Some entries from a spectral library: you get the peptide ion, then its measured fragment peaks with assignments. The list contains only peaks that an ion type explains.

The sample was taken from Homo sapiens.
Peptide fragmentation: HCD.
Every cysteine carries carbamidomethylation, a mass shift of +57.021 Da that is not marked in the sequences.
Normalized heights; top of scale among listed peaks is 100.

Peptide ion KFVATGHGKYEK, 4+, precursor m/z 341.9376
110.071 (29%) (Imm-H)
120.081 (85%) (Imm-F)
129.102 (100%) (y1-H2O)
130.086 (13%) (y1-NH3)
136.076 (11%) (Imm-Y)
147.113 (31%) (y1)
195.087 (14%) (int. GH)
254.468 (13%) (y6^3+)
259.143 (12%) (b2-NH3)
337.684 (14%) (parent-NH3^4+)
357.228 (10%) (b3-H2O)
372.195 (15%) (y6-H2O^2+)
375.237 (30%) (b3)
381.199 (34%) (y6^2+)
409.711 (38%) (y7^2+)
429.248 (10%) (b4-NH3)
439.217 (30%) (y3)
451.229 (17%) (y8-H2O^2+)
460.234 (55%) (y8^2+)
486.748 (44%) (y9-H2O^2+)
495.752 (59%) (y9^2+)
624.334 (13%) (y5)
ID confidence: 0.99